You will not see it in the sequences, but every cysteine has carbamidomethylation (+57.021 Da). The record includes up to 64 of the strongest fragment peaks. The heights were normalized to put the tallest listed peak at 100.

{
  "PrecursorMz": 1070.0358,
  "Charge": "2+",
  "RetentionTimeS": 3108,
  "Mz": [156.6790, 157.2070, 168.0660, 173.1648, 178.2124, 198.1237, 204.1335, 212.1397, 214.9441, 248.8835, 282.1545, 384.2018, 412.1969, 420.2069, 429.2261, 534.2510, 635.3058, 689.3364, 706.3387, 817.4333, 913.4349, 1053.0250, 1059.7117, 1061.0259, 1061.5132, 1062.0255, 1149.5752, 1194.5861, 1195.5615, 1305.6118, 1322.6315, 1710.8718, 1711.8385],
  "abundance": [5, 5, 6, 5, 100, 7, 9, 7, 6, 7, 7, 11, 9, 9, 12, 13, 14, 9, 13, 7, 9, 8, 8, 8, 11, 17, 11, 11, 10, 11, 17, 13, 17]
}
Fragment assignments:
| m/z | ion |
|---|---|
| 204.13 | y2 +GK |
| 420.21 | y4 +TD |
| 534.25 | y5 +N |
| 635.31 | y6 +T |
| 706.34 | y7 +A |
| 1194.59 | y12 |
| 1322.63 | y13 +Q |
| 1710.87 | y16 +PYK |
| 429.23 | b3 +KWN |
| 689.34 | b5 +PY |
| 817.43 | b6 +K |
| 1149.58 | b9 +QGF |
| 1305.61 | y13-NH3 |
| 412.20 | b3-NH3 |
| 1061.03 | precursor-H2O++ |
| 1061.51 | precursor-NH3++ |
Plausible peptides:
  KWNPYKQGFGNIATNTDGK - firm
Error: +1.2 ppm
Intensity explained: 43%
Order not fixed by the main ion series: K1-N3, P4-Y5, G8-F9, G10-I12, T16-D17, G18-K19

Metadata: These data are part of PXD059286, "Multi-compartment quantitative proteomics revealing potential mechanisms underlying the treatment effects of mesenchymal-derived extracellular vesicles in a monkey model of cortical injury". The material is from Macaca mulatta. The sample: material: depleted plasma; health: cortical injury of primary motor cortex; time: 14 days after injury (before second infusion). The digestion used trypsin. Mass spectrometer Orbitrap Fusion Lumos, fragmentation HCD.